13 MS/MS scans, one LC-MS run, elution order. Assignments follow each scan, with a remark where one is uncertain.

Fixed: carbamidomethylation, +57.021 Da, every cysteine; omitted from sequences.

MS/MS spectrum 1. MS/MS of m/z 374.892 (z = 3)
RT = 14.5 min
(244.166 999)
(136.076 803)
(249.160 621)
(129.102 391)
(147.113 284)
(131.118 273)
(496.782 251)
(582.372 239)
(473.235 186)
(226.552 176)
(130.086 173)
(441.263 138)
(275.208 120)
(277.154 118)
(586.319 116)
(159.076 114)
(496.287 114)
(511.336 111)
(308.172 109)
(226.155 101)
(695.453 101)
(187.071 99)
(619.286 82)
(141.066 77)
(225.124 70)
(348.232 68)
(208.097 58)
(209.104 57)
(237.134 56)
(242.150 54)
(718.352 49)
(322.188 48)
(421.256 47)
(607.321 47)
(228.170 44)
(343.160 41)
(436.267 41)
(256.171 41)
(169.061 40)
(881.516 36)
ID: LQGEIAHVKK, 99%
Peak identities:
147.113	y1 +K
275.208	y2 +K
511.336	y4 +HV
256.171	y4²⁺
582.372	y5 +A
695.453	y6 +I
348.232	y6²⁺
881.516	y8 +GE
441.263	y8²⁺
242.150	b2 +LQ
129.102	y1-H2O
130.086	y1-NH3
496.287	y9-H2O²⁺
496.782	y9-NH3²⁺
225.124	b2-NH3
308.172	internal AHV
322.188	internal IAH
421.256	internal IAHV
436.267	internal AHVK

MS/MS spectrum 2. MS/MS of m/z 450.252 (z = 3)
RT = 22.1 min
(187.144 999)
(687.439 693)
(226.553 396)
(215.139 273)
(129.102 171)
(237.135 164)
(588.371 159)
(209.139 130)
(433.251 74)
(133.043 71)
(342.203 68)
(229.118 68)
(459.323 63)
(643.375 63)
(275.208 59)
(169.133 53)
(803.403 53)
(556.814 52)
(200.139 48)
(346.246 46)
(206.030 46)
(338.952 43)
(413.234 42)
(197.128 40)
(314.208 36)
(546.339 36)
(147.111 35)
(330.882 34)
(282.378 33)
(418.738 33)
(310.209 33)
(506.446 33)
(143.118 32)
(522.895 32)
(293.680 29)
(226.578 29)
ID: HVPVICGPDKVK, 90%
Peak identities:
147.111	y1 +K
293.680	y5²⁺
643.375	y6 +G
803.403	y7 +C
556.814	y10²⁺ +PVI
237.135	b2 +HV
433.251	b4 +PV
546.339	b5 +I
129.102	y1-H2O
209.139	a2
133.043	imm(C(cam))

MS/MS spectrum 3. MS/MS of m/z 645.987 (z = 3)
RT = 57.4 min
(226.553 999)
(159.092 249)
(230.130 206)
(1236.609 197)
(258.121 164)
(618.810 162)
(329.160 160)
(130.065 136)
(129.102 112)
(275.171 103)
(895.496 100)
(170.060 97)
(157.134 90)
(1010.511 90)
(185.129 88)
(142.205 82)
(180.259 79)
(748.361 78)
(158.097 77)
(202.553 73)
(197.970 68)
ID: WAALSGNPEDIYKTDQK, 90%
Peak identities:
275.171	y2 +QK
895.496	y7
1010.511	y8 +D
1236.609	y10 +PE
618.810	y10²⁺
258.121	b2 +WA
329.160	b3 +A
129.102	y1-H2O
230.130	a2
157.134	internal AL-CO
185.129	internal AL
159.092	imm(W)

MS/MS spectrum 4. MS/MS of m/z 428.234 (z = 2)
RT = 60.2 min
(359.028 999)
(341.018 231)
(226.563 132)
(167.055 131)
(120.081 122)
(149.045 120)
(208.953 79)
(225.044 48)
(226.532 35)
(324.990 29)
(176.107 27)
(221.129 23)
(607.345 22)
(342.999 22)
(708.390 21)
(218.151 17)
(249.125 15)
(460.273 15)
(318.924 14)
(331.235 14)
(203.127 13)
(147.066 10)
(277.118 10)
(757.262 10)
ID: FTFELAK, 90%
Peak identities:
218.151	y2 +AK
331.235	y3 +L
460.273	y4 +E
607.345	y5 +F
708.390	y6 +T
249.125	b2 +FT
221.129	a2
120.081	imm(F)

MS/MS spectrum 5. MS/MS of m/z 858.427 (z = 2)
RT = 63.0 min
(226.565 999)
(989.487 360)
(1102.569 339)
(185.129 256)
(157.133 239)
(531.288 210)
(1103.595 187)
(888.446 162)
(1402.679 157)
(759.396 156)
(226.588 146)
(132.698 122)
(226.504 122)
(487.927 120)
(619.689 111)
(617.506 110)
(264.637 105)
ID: AIENGELTEEVLNER, 99%
Peak identities:
531.288	y4
759.396	y6 +EV
888.446	y7 +E
989.487	y8 +T
1102.569	y9 +L
1402.679	y12 +NGE
185.129	b2 +AI
157.133	a2

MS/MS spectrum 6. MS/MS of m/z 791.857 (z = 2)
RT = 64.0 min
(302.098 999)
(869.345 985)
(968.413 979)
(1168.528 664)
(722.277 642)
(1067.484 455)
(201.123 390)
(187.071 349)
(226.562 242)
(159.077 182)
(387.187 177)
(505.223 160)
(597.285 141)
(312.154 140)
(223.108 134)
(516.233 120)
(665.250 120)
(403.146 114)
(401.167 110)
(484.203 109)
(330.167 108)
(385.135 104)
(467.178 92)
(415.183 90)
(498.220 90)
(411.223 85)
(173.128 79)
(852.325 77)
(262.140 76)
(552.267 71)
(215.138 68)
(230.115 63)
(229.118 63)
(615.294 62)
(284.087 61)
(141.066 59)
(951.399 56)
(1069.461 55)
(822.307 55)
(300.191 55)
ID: GEDITVVFGCNEDK, 99%
Peak identities:
262.140	y2 +DK
505.223	y4 +NE
665.250	y5 +C
722.277	y6 +G
869.345	y7 +F
968.413	y8 +V
1067.484	y9 +V
1168.528	y10 +T
187.071	b2 +GE
302.098	b3 +D
415.183	b4 +I
516.233	b5 +T
615.294	b6 +V
852.325	y7-NH3
284.087	b3-H2O
498.220	b5-H2O
597.285	b6-H2O
159.077	a2
387.187	a4
173.128	internal TV-CO
201.123	internal TV
215.138	internal IT
229.118	internal DI
300.191	internal TVV
312.154	internal DIT-H2O
330.167	internal DIT

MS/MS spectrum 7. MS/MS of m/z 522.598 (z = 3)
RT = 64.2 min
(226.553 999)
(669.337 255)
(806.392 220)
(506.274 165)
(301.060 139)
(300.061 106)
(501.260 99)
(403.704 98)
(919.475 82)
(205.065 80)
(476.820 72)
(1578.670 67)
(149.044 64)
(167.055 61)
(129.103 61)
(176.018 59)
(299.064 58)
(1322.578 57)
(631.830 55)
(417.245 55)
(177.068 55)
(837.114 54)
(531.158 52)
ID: M[Oxidation]GVETIIHYSFPR, 99%
Peak identities:
506.274	y4
669.337	y5 +Y
806.392	y6 +H
403.704	y6²⁺
919.475	y7 +I
631.830	y10²⁺ +ETI
205.065	b2 +M[Oxidation]G
177.068	a2

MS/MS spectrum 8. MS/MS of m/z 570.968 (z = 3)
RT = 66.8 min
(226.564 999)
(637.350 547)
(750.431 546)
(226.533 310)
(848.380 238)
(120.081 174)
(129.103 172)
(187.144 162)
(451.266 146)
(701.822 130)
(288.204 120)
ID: LTKDGGM[Oxidation]EIIWYIR, 90%
Peak identities:
288.204	y2 +IR
451.266	y3 +Y
637.350	y4 +W
750.431	y5 +I
848.380	b8
187.144	a2

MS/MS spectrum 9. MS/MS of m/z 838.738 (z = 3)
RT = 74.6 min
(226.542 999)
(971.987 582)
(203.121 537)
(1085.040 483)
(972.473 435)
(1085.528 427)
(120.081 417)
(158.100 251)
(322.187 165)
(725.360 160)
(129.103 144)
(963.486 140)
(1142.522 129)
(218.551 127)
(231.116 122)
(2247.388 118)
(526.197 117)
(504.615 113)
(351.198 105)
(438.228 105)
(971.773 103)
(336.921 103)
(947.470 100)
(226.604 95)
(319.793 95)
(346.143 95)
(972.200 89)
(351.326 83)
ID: MVDPEPFDRPYGLSSQSGLSFGK, 60%
Peak identities:
351.198	y3 +FGK
438.228	y4 +S
971.987	y18²⁺
1085.040	y20²⁺ +PE
231.116	b2 +MV
346.143	b3 +D
129.103	y1-H2O
963.486	y18-NH3²⁺
203.121	a2
120.081	imm(F)

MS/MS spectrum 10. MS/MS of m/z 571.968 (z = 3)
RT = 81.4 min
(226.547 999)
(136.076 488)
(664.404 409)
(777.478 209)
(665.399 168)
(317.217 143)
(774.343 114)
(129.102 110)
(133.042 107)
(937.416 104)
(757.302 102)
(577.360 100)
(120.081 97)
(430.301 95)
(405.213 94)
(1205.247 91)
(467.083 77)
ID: KEICENYLSFLGIK, 90%
Peak identities:
317.217	y3 +GIK
430.301	y4 +L
577.360	y5 +F
664.404	y6 +S
777.478	y7 +L
774.343	b6
937.416	b7 +Y
129.102	y1-H2O
405.213	internal SFLG
120.081	imm(F)
133.042	imm(C(cam))
136.076	imm(Y)

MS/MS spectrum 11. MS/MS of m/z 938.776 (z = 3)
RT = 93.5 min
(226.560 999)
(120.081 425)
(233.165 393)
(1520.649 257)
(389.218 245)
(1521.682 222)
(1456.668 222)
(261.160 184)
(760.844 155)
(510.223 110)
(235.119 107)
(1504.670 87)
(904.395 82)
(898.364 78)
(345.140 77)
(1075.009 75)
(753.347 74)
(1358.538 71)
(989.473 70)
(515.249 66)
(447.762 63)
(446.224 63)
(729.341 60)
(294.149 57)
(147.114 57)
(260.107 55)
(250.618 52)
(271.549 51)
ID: FLQMFGDTALGIPHSDFENALSEM[Oxidation]K, 90%
Peak identities:
147.114	y1 +K
294.149	y2 +M[Oxidation]
510.223	y4 +SE
1520.649	y13
760.844	y13²⁺
261.160	b2 +FL
389.218	b3 +Q
446.224	y4-CH4SO
1456.668	y13-CH4SO
233.165	a2
235.119	internal PH
260.107	internal QM
345.140	internal GDTA
120.081	imm(F)

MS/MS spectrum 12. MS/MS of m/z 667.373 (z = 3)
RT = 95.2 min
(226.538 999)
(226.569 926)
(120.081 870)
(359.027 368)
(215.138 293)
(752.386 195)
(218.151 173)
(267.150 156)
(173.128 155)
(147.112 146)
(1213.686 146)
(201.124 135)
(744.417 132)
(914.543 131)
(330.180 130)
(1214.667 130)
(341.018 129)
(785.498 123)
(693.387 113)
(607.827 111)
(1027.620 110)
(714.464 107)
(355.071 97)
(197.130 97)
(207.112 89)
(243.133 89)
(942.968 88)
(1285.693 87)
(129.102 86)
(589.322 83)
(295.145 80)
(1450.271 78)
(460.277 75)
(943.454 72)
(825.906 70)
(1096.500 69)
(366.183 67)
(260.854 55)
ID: EISALTTAGELEALANKLR, 90%
Peak identities:
714.464	y6
785.498	y7 +A
914.543	y8 +E
1027.620	y9 +L
1213.686	y11 +GE
693.387	y13²⁺ +TA
243.133	b2 +EI
215.138	a2

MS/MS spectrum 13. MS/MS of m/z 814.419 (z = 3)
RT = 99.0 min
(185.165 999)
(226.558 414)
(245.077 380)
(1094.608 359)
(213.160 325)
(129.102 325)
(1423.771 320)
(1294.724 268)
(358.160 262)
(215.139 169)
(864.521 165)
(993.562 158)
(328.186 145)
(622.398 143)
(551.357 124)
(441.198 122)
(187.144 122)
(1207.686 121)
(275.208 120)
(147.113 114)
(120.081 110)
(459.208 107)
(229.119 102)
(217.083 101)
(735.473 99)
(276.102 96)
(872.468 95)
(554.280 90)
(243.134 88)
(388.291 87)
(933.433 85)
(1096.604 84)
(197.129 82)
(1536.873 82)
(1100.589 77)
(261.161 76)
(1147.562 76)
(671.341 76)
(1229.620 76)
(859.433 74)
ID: IFVVDNVDPDNLAAVLDCINPK, 60%
Peak identities:
147.113	y1 +K
859.433	y7
1100.589	y10 +AAV
261.161	b2 +IF
129.102	y1-H2O
671.341	b6-NH3
120.081	imm(F)

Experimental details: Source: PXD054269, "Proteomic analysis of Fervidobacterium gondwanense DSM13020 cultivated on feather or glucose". Source organism: Fervidobacterium gondwanense DSM 13020. Sample details: strain: DSM 13020; genome: CP126501. The proteins underwent trypsin digestion. These spectra were measured on Orbitrap Exploris 480.